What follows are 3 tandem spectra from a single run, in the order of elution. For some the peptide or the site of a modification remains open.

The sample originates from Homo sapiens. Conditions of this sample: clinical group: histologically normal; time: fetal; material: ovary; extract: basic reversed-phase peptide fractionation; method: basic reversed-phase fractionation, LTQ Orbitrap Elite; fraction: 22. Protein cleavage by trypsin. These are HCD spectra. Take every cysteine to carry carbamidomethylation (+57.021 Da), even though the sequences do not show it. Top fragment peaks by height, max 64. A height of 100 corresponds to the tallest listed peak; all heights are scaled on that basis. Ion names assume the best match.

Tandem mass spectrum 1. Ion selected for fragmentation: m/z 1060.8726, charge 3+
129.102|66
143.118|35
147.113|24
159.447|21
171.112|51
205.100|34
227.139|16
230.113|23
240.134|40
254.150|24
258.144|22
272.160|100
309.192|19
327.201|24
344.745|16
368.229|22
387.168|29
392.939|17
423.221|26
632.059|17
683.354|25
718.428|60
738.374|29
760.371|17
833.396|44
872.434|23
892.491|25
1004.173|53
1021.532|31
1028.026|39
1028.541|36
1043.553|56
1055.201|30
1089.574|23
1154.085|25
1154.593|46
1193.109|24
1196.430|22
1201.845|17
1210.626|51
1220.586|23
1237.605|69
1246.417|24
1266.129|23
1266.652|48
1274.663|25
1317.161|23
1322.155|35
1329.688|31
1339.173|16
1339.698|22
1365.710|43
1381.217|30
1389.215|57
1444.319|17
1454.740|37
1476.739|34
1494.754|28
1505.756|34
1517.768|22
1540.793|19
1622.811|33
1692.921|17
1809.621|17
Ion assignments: 147.11 = y1 +K, 423.22 = y3 +FE, 892.49 = y7, 1021.53 = y8 +E, 1237.61 = y10 +TD, 1365.71 = y11 +K, 683.35 = y11^2+, 1622.81 = y13 +EQ, 1089.57 = y17^2+, 1154.09 = y18^2+ +E, 1210.63 = y19^2+ +L, 1274.66 = y20^2+ +Q, 1389.22 = y22^2+ +TQ, 1454.74 = y23^2+ +M, 1540.79 = y25^2+ +AT, 171.11 = b2 +VA, 272.16 = b3 +T, 760.37 = b7, 129.10 = y1-18, 258.14 = y2-18, 1220.59 = y10-17, 1476.74 = y12-17, 738.37 = y12-18^2+, 1266.13 = y20-17^2+, 1329.69 = y21-18^2+, 254.15 = b3-18, 143.12 = a2, 230.11 = internal TQ, 1154.59 = y18^2+ iso1
Ranked matches:
- VATMTQQLEKLQWEQKTDEERLAFEK selected as M+1 | fairly high
Residues whose order the peaks leave open: T5-Q6, K10-W13, E14-Q15, T17-D18, E20-A23, F24-E25

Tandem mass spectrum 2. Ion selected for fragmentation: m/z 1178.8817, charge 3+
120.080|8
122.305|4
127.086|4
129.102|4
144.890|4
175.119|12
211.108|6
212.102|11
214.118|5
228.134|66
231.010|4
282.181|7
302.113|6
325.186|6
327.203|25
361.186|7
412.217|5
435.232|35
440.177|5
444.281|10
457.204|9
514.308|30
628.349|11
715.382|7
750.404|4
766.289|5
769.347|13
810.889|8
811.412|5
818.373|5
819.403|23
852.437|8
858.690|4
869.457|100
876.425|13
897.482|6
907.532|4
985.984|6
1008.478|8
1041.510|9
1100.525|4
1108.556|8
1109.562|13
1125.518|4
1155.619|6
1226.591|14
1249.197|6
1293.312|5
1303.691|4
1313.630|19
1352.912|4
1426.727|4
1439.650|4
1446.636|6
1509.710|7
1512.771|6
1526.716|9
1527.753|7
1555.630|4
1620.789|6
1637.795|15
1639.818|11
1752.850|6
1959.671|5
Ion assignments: 175.12 = y1 +R, 514.31 = y4 +PNK, 628.35 = y5 +N, 715.38 = y6 +S, 869.46 = y8 +PG, 435.23 = y8^2+, 1041.51 = y10 +GD, 1226.59 = y12 +GQ, 1313.63 = y13 +S, 1637.80 = y16 +PNL, 819.40 = y16^2+, 876.43 = y17^2+ +N, 1008.48 = y19^2+ +YT, 228.13 = b2 +LN, 327.20 = b3 +V, 852.44 = y8-17, 810.89 = y16-17^2+, 211.11 = b2-17, 212.10 = internal NP, 214.12 = internal NV, 302.11 = internal WD, 325.19 = internal PNL, 361.19 = internal NVF, 412.22 = internal PNLS, 120.08 = immonium F
Ranked matches:
- LNVFK[+43.0058]NDQDTWDYTNPNLSGQGDPGSNPNKR | fairly high
Mass error: +1.0 ppm
Residues whose order the peaks leave open: L1-N2, F4-D12, Y13-T14, P16-L18, G20-Q21, G22-D23, P24-G25, P28-K30

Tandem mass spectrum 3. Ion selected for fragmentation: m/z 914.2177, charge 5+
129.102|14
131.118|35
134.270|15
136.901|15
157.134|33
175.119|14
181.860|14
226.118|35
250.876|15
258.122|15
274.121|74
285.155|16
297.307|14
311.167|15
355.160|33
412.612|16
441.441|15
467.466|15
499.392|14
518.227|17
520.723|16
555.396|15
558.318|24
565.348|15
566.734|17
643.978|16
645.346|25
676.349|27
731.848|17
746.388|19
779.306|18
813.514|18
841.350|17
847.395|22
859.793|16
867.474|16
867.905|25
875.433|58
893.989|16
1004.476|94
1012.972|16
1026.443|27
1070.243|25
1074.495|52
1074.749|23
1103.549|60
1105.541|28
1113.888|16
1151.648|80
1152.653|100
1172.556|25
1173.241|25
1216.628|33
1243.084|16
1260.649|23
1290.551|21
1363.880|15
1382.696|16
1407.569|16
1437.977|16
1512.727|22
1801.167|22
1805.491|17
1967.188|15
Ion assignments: 175.12 = y1 +R, 558.32 = y4 +HFV, 645.35 = y5 +S, 746.39 = y6 +T, 875.43 = y7 +E, 1004.48 = y8 +E, 1103.55 = y9 +V, 1216.63 = y10 +L, 1260.65 = y21^2+, 274.12 = b2 +IC, 355.16 = internal PQE, 518.23 = internal PQEY, 779.31 = internal PQEYTC
Ranked matches:
- ICPQEYTCCTTEMEDKLSQQSKLEFENLVEETSHFVR selected as M+1 | medium